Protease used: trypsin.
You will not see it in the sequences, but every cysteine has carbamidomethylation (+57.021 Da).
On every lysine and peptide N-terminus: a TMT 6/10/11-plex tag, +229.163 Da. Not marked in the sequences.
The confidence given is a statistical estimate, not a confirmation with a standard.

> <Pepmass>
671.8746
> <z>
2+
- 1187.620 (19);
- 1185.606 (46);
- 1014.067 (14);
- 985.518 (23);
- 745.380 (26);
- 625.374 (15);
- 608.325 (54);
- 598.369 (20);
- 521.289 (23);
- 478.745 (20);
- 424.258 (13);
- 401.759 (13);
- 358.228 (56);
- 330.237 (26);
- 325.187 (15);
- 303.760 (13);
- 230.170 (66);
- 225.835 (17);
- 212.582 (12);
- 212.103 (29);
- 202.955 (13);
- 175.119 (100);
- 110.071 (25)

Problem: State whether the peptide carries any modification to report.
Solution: No modification to report.

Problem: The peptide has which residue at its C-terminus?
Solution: Arginine, written R.

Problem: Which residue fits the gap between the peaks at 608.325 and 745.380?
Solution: The gap is 137.055, which matches histidine (H), residue mass 137.059.

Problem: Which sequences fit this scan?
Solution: QYSHPNIVR
Reliability: firm
Lower-ranked matches: none

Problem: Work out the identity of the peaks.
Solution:
110.071: imm. H
175.119: y1
212.103: internal-PN
230.170: whole tag
325.187: internal-PNI
330.237: a1
358.228: b1
424.258: internal-PNIV
478.745: b6^2
521.289: b2
598.369: y5
608.325: b3
745.380: b4
985.518: y8

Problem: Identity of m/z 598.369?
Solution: m/z 598.369 is identified as y5, representing the last 5 residues (PNIVR), charge 1+.

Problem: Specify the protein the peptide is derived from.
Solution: Tyrosine-protein kinase Fes/Fps (FES, P07332), residues 613 to 621.

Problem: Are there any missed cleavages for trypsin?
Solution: None present.